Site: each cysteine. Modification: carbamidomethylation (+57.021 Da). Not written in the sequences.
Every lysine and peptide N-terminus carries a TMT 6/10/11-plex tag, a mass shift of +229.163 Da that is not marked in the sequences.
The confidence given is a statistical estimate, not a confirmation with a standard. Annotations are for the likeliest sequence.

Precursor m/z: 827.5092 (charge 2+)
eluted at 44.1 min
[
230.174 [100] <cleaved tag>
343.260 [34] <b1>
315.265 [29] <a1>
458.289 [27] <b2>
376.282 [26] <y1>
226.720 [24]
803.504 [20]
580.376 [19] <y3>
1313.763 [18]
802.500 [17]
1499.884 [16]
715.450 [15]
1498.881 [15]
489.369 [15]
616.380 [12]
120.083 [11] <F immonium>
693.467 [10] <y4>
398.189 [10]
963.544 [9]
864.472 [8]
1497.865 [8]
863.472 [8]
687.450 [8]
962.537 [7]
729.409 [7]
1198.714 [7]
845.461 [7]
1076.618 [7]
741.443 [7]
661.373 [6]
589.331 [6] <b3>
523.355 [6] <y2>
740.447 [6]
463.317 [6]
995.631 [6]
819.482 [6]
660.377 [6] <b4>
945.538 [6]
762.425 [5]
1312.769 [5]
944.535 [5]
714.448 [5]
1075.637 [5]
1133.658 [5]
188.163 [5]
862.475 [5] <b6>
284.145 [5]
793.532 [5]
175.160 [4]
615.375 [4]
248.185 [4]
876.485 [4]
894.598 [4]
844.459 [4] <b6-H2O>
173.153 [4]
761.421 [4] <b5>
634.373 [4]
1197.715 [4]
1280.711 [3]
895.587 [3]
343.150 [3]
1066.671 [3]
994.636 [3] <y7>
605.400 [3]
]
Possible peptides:
* IDMATTVLGFK [0.90]
Modifications: only the fixed ones
Molecular formula: C70[13C]8H130N14[15N]2O20S
Monoisotopic mass: 1652.9577 Da
Explained intensity: 44%
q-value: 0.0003

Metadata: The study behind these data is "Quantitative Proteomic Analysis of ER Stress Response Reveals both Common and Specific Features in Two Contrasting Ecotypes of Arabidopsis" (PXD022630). The sample analysed here came from Arabidopsis thaliana. Experimental condition: material: whole seedlings. The peptides come from proteins digested with trypsin. These are HCD spectra acquired on Q Exactive.